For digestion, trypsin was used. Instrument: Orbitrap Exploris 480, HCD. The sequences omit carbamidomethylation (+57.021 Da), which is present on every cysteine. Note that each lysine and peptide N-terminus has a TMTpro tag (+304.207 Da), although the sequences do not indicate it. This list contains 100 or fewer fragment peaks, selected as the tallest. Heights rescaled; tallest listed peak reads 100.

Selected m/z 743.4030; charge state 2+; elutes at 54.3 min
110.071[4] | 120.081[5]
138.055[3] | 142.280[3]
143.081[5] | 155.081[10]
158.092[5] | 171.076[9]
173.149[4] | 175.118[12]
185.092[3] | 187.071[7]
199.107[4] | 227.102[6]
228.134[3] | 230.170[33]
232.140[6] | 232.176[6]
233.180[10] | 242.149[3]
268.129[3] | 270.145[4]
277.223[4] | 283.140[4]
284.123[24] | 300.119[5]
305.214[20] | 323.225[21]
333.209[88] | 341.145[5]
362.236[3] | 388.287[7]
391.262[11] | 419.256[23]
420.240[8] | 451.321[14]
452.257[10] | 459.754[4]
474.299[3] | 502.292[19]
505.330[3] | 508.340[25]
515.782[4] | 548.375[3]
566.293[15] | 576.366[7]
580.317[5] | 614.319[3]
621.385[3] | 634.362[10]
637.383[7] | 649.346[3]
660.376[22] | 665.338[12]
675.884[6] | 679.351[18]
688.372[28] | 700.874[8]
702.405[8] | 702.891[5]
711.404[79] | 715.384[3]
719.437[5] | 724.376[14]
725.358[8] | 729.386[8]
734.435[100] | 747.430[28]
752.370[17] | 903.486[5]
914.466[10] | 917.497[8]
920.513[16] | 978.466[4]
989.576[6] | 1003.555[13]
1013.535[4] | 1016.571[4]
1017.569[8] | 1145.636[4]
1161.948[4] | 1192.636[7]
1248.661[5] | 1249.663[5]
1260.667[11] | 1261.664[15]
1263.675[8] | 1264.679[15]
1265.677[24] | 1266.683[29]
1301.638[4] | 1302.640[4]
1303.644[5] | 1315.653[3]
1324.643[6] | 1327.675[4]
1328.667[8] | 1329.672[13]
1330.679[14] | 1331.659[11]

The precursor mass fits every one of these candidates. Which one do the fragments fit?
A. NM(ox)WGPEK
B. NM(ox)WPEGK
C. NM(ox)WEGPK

Result: B, NM(ox)WPEGK. Compare the matched b and y ions: 6 for A, 9 for B and 7 for C.

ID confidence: firm, 99%
Ion assignments: 284.123 internal-PEG; 305.214 intact tag; 391.262 a1; 419.256 b1; 451.321 y1; 502.292 b2-64; 508.340 y2; 566.293 b2; 637.383 y3; 688.372 b3-64; 711.404 precursor-64^2; 724.376 a3; 734.435 y4; 752.370 b3; 903.486 y5-17; 914.466 b5-64; 920.513 y5; 978.466 b5; 1003.555 y6-64